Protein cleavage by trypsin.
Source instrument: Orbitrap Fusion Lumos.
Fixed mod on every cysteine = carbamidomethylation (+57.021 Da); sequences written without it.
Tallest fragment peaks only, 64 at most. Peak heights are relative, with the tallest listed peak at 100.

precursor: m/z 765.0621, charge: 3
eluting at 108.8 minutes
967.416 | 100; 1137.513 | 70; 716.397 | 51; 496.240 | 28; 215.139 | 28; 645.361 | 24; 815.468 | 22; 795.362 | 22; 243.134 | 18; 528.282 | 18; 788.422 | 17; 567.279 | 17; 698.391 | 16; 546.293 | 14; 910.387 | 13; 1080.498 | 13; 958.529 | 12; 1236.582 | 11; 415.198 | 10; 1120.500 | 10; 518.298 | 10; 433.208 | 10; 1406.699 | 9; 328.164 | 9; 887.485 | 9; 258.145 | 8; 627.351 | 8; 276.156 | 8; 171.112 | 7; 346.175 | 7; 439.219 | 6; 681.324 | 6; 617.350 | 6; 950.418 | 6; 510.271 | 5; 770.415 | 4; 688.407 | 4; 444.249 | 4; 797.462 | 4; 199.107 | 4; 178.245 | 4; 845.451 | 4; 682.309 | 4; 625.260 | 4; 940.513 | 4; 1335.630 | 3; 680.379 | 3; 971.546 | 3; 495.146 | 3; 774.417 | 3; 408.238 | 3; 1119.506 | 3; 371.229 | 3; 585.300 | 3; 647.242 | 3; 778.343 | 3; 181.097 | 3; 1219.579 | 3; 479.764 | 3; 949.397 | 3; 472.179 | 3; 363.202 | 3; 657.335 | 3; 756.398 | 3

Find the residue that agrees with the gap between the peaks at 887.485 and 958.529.
The step is 71.044; alanine (A) has residue mass 71.037 and matches it.

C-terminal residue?
Lysine [K].

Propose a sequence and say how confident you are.
LEPTFSLVAVVGLGDNNAGYEK (0.99)

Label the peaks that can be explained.
276.16 y2 | 439.22 y3 | 496.24 y4 | 567.28 y5 | 681.32 y6 | 795.36 y7 | 910.39 y8 | 967.42 y9 | 1080.50 y10 | 1137.51 y11 | 1236.58 y12 | 1335.63 y13 | 1406.70 y14 | 243.13 b2 | 788.42 b7 | 887.49 b8 | 958.53 b9 | 258.15 y2-H2O | 778.34 y7-NH3 | 949.40 y9-H2O | 1119.51 y11-H2O | 1120.50 y11-NH3 | 1219.58 y12-NH3 | 657.34 b6-H2O | 770.42 b7-H2O | 940.51 b9-H2O | 215.14 a2 | 171.11 internal VA | 181.10 internal PT-H2O | 199.11 internal PT | 328.16 internal PTF-H2O | 346.18 internal PTF | 371.23 internal SLVA | 433.21 internal PTFS | 546.29 internal PTFSL | 645.36 internal PTFSLV

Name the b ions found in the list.
b2, b7, b8 and b9.